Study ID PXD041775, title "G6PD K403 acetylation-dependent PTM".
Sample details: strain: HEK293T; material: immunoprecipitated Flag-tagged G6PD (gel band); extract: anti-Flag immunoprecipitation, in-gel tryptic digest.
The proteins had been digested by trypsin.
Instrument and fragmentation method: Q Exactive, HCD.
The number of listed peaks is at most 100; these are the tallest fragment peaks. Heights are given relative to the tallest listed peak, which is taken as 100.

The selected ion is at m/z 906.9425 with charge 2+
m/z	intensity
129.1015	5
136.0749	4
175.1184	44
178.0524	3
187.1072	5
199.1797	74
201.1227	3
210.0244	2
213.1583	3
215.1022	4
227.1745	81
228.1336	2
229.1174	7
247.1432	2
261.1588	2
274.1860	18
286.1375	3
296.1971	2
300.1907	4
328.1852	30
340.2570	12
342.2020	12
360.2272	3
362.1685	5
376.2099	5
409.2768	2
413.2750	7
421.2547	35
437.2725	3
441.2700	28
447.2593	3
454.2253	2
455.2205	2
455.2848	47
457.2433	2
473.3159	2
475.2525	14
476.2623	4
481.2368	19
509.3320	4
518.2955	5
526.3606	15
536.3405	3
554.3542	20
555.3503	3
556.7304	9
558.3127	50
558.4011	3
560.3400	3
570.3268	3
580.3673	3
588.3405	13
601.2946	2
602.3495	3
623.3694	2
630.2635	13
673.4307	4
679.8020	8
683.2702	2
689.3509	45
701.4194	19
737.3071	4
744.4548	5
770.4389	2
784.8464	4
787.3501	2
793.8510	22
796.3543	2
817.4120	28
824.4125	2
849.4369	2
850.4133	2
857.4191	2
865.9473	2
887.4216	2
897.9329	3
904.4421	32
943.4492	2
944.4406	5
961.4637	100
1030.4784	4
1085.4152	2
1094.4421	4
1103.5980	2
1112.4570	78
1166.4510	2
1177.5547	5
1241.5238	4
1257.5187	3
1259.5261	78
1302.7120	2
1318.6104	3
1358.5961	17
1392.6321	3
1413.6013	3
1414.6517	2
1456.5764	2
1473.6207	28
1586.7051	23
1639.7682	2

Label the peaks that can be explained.
mz,ion
175.1184,y1
274.1860,y2
421.2547,y3
558.3127,y4
689.3509,y5
817.4120,y6
904.4421,y7
961.4637,y8
481.2368,y8++
1112.4570,y9
556.7304,y9++
1259.5261,y10
630.2635,y10++
1358.5961,y11
679.8020,y11++
1473.6207,y12
737.3071,y12++
1586.7051,y13
793.8510,y13++
227.1745,b2
340.2570,b3
455.2848,b4
554.3542,b5
701.4194,b6
1392.6321,b12
887.4216,y7-NH3
943.4492,y8-H2O
944.4406,y8-NH3
1094.4421,y9-H2O
1241.5238,y10-H2O
784.8464,y13-H2O++
437.2725,b4-H2O
536.3405,b5-H2O
199.1797,a2
526.3606,a5
673.4307,a6
897.9329,prec-H2O++
187.1072,internal DV-CO
201.1227,internal LD-CO
215.1022,internal DV
229.1174,internal LD
247.1432,internal VF
328.1852,internal LDV
342.2020,internal ILD
362.1685,internal DVF
441.2700,internal ILDV
475.2525,internal LDVF

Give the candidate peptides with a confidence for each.
#1 LILDVFC(triox)GSQMHFVR	90%

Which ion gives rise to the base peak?
That peak, m/z 961.4637, is y8: the last 8 residues (GSQMHFVR), charge 1+.

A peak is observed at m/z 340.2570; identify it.
m/z 340.2570 is labelled b3, which refers to the first 3 residues (LIL), charge 1+.